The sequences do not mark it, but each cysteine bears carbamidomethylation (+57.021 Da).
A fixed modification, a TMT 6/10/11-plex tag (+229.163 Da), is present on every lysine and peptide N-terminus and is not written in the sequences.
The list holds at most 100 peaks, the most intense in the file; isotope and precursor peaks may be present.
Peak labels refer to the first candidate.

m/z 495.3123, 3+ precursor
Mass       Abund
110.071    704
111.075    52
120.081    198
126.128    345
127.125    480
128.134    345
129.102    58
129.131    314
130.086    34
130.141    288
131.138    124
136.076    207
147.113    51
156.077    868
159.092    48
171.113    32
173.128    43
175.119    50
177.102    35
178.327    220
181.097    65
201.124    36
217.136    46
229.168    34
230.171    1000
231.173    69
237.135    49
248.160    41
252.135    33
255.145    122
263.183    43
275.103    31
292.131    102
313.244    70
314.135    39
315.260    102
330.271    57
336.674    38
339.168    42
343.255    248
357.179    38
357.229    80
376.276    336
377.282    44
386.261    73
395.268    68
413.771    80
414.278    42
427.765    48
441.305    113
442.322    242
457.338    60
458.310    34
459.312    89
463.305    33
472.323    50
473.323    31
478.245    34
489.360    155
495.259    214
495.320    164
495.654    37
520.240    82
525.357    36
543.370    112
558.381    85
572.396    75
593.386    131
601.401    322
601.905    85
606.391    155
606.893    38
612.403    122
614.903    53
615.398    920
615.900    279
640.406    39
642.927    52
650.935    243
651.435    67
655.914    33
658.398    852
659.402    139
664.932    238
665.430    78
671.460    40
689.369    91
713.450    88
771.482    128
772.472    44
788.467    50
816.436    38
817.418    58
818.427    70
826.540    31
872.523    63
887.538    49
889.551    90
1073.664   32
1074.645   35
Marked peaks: y1 (156.077) | y2 (255.145) | y3 (612.403) | y4 (713.450) | y4^2+ (357.229) | y5 (826.540) | y5^2+ (413.771) | b1 (343.255) | b2 (442.322) | b3 (543.370) | b4 (658.398) | b5 (771.482) | b6 (872.523) | b7^2+ (615.398) | b8^2+ (664.932) | y2-H2O (237.135) | b3-H2O (525.357) | b7-H2O^2+ (606.391) | a1 (315.260) | int VT-CO (173.128) | int VT (201.124) | int TK-H2O (441.305) | int TK (459.312) | int TKV (558.381) | int LTK (572.396) | imm H (110.071) | cleaved tag (230.171) | reporter ion (126.128) | reporter ion (127.125) | reporter ion (128.134) | reporter ion (129.131) | reporter ion (130.141) | reporter ion (131.138) | imm H isotope (111.075) | cleaved tag isotope (231.173) | b7-H2O^2+ isotope (606.893) | b7^2+ isotope (615.900) | b4 isotope (659.402) | b8^2+ isotope (665.430)
Putative peptide: LVTDLTKVH
Chance of being right: 99%
Mods: only the fixed ones; Monoisotopic mass: 1482.9176 Da; Cleavages seen: 8 of 8; Measured neutral mass: 1482.915 Da; Peptide ends: one end was not made by the enzyme; Order taken from the database: none

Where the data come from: Sample origin: Homo sapiens. Sample conditions: material: cultured cells. Enzyme used for proteolysis: trypsin. Spectra were acquired by HCD fragmentation; the instrument was Orbitrap Fusion Lumos.